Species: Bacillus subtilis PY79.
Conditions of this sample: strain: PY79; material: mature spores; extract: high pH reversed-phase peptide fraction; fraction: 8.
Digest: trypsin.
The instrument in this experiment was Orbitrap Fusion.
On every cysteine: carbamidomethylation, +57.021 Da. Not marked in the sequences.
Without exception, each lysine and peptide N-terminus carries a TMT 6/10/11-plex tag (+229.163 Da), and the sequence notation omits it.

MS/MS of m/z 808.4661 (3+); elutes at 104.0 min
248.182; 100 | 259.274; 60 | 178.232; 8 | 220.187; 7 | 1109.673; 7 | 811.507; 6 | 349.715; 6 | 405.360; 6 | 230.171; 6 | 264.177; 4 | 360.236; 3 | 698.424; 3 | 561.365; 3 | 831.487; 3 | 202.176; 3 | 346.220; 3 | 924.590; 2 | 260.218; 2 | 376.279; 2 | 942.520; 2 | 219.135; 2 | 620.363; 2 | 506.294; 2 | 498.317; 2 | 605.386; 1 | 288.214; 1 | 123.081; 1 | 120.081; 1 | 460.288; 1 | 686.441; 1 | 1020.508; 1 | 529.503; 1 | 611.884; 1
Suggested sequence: IAFHLLANLIEQPETQK (probable)
PTMs: only the fixed ones; Bond coverage: 10 of 16; Source protein: Spore coat polysaccharide biosynthesis protein SpsD (spsD, P39624); Position in protein: 231-247; Observed mass: 2422.376 Da; Order not shown by the fragments: I1-F3, I10-Q12, P13-E14, T15-Q16
Peak labels: 376.279 (y1) | 605.386 (y3) | 831.487 (y5) | 561.365 (b3) | 698.424 (b4) | 349.715 (b4 2+) | 811.507 (b5) | 924.590 (b6) | 498.317 (b7 2+) | 1109.673 (b8) | 611.884 (b9 2+) | 942.520 (y6-NH3) | 120.081 (F immonium) | 230.171 (tag ion)